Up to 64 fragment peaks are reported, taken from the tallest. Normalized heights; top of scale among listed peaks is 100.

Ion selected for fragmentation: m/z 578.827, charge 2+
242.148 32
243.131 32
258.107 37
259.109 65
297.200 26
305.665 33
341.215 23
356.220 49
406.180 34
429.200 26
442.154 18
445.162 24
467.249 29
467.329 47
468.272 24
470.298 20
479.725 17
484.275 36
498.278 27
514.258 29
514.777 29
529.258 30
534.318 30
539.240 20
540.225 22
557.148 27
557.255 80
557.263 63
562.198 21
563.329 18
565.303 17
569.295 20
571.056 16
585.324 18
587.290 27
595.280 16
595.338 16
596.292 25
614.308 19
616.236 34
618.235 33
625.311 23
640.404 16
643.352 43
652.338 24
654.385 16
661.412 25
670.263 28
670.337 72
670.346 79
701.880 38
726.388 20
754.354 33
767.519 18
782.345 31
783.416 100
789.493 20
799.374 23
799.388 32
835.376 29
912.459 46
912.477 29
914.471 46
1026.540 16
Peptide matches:
1) DAIQEIIELL [90%]
PTMs: none
Chemical formula: C52H89N11O18
Calculated monoisotopic mass: 1155.6387 Da
Explained intensity: 24%
Bond coverage: 4 of 9
Annotated peaks:
ion	m/z
b5	557.255
b6	670.337
b7	783.416
b8	912.459
y3-H2O	356.220
b5-H2O	539.240
b5-NH3	540.225
b6-H2O	652.338
a5	529.258
int(IQEI)	484.275

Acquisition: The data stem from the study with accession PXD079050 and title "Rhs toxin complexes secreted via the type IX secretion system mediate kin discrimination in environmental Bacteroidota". The analysed material came from Chryseobacterium nematophagum. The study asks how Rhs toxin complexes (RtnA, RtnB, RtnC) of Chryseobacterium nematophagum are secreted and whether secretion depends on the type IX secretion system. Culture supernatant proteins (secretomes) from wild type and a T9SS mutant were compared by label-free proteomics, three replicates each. Sample conditions: material: culture supernatant (secreted proteins); genotype: wild type; time: overnight culture; extract: TCA precipitation. Proteins were proteolysed with trypsin. What were the spectra measured on? timsTOF HT.